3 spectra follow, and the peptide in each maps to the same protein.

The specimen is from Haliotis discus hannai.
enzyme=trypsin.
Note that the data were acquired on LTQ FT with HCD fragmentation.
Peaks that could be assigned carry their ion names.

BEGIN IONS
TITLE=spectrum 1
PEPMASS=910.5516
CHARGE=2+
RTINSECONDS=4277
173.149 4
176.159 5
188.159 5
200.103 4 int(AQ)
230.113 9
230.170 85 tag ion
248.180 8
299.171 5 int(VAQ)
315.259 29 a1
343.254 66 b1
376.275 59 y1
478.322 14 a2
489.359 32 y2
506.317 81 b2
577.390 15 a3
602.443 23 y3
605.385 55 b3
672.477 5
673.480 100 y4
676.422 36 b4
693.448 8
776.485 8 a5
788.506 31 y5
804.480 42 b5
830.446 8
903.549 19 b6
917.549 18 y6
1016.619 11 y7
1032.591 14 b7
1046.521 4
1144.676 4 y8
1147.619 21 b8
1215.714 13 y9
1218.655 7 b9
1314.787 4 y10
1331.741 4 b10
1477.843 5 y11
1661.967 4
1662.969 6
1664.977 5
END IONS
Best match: [TMT6plex]-LYVAQVEN[Deamidated]ALLK[TMT6plex], confident

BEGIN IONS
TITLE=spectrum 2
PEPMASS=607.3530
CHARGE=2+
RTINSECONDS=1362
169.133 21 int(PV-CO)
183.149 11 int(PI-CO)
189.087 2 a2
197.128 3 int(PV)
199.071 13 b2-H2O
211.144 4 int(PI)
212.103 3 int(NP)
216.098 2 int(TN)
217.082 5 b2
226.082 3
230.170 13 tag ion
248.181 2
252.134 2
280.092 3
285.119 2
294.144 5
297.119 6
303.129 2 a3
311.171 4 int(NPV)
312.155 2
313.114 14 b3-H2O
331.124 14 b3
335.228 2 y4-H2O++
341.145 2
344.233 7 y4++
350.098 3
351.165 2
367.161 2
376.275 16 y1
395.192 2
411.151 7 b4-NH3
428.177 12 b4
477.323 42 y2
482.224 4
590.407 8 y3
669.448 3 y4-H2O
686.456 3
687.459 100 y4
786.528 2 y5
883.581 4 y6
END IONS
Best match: DTNPVPITK[TMT6plex], confident

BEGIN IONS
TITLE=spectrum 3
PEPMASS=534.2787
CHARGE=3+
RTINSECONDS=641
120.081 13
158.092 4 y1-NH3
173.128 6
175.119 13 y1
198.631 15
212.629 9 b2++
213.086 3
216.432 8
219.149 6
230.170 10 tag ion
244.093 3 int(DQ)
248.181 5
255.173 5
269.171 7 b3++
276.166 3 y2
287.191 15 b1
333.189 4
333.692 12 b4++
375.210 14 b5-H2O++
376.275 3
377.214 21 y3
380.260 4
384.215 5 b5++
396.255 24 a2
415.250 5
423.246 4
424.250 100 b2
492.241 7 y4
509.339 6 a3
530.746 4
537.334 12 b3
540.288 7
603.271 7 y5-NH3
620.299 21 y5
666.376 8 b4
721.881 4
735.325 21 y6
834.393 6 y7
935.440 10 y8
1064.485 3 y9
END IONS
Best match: [TMT6plex]-GHIETVDQDTTR, confident

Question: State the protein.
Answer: Hemocyanin type 1 (A0A7R6RYX0).